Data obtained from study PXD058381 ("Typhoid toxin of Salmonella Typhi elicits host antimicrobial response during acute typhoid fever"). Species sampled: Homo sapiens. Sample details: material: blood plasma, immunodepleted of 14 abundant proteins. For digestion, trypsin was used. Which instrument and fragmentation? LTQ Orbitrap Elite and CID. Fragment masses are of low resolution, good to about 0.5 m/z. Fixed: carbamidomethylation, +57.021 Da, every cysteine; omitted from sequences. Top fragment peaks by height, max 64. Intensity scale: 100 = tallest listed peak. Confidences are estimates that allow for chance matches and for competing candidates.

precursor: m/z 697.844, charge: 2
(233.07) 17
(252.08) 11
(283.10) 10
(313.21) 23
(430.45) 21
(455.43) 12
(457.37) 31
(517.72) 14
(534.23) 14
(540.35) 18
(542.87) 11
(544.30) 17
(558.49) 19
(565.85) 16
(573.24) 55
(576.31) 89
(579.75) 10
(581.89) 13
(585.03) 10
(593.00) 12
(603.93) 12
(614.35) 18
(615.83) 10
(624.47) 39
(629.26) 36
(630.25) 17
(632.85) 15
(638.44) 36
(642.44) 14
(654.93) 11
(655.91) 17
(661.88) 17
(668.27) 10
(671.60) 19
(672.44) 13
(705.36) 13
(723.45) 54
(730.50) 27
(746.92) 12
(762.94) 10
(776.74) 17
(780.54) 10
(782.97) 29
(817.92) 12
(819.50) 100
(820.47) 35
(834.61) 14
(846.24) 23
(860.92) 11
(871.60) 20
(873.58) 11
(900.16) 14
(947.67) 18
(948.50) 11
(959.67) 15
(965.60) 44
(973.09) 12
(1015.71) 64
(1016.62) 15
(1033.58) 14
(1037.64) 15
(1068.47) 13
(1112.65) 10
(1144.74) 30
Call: GSWVNKFPVEMT
Confidence in the match: confident
Mods: none
Elemental formula: C64H95N15O18S
Bonds covered: 7 of 11
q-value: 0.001
Measured neutral mass: 1393.673 Da
Specificity: one end was not made by the enzyme
What each peak is:
(233.07) 17 "?"
(252.08) 11 "?"
(283.10) 10 "?"
(313.21) 23 "b3-H2O"
(430.45) 21 "b4"
(455.43) 12 "?"
(457.37) 31 "?"
(517.72) 14 "?"
(534.23) 14 "?"
(540.35) 18 "?"
(542.87) 11 "?"
(544.30) 17 "b5"
(558.49) 19 "?"
(565.85) 16 "?"
(573.24) 55 "b10^2+"
(576.31) 89 "y5"
(579.75) 10 "?"
(581.89) 13 "?"
(585.03) 10 "?"
(593.00) 12 "?"
(603.93) 12 "?"
(614.35) 18 "?"
(615.83) 10 "?"
(624.47) 39 "?"
(629.26) 36 "?"
(630.25) 17 "?"
(632.85) 15 "?"
(638.44) 36 "b11^2+"
(642.44) 14 "?"
(654.93) 11 "?"
(655.91) 17 "?"
(661.88) 17 "?"
(668.27) 10 "?"
(671.60) 19 "?"
(672.44) 13 "?"
(705.36) 13 "?"
(723.45) 54 "y6"
(730.50) 27 "?"
(746.92) 12 "?"
(762.94) 10 "?"
(776.74) 17 "?"
(780.54) 10 "?"
(782.97) 29 "?"
(817.92) 12 "?"
(819.50) 100 "b7"
(820.47) 35 "b7 isotope"
(834.61) 14 "?"
(846.24) 23 "?"
(860.92) 11 "?"
(871.60) 20 "?"
(873.58) 11 "?"
(900.16) 14 "?"
(947.67) 18 "?"
(948.50) 11 "?"
(959.67) 15 "?"
(965.60) 44 "y8"
(973.09) 12 "?"
(1015.71) 64 "b9"
(1016.62) 15 "b9 isotope"
(1033.58) 14 "?"
(1037.64) 15 "?"
(1068.47) 13 "?"
(1112.65) 10 "?"
(1144.74) 30 "b10"